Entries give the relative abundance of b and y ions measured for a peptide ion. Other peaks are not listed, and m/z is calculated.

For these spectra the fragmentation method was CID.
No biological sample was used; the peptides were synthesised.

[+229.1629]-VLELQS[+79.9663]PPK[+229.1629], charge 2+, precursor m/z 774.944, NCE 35
329.239 40 b(1)+
376.276 320 y(1)+
442.323 40 b(2)+
473.328 40 y(2)+
489.765 20 y(6)++
570.381 999 y(3)+
571.365 290 b(3)+
684.449 80 b(4)+
737.380 30 y(4)+
812.508 80 b(5)+
978.522 40 y(6)+
979.506 20 b(6)+
1107.565 10 y(7)+
1173.612 10 b(8)+
1220.649 30 y(8)+

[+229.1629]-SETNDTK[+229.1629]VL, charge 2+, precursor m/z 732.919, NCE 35
317.202 60 b(1)+
446.245 160 b(2)+
459.777 40 y(6)++
547.292 60 b(3)+
588.428 80 y(3)+
617.838 929 b(7)++
661.335 70 b(4)+
667.372 669 b(8)++
689.476 949 y(4)+
776.362 999 b(5)+
804.503 70 y(5)+
877.410 50 b(6)+
918.546 90 y(6)+
1019.593 180 y(7)+
1148.636 80 y(8)+

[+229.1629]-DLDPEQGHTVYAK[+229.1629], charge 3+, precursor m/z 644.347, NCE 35
345.197 20 b(1)+
355.226 10 y(4)++
376.276 100 y(1)+
447.313 190 y(2)+
458.281 10 b(2)+
474.279 40 y(6)++
566.819 50 y(8)++
573.308 999 b(3)+
610.376 460 y(3)+
611.799 400 b(9)++
679.867 579 y(10)++
709.445 270 y(4)+
742.865 60 b(11)++
793.922 10 y(12)++
799.404 110 b(5)+
810.492 210 y(5)+
927.462 60 b(6)+
947.551 10 y(6)+
984.484 100 b(7)+
1004.573 20 y(7)+